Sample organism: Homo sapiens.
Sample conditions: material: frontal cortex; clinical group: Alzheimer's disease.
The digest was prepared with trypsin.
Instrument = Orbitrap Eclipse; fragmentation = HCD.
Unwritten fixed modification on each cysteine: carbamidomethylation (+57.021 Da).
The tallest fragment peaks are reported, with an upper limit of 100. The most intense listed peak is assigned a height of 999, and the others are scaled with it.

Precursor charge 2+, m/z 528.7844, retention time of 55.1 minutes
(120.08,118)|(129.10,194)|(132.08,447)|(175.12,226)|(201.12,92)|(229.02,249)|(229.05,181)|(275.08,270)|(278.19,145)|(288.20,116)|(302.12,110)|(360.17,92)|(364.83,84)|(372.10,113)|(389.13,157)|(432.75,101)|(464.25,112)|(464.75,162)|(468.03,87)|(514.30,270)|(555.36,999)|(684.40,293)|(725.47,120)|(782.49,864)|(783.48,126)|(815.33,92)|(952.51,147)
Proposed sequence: NCGGIPALVR
Chance of being right: 99%
Theoretical neutral mass: 1055.5546 Da; Mass error: -0.3 ppm; Intensity explained: 48%; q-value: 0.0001; Protein match: Catenin delta-2 (CTNND2, Q9UQB3); Protein positions: 634-643; Precursor neutral mass: 1055.554 Da
Labelled peaks:
175.12 y1
275.08 b2
278.19 y5++
372.10 b4-NH3
389.13 b4
555.36 y5
725.47 y7
782.49 y8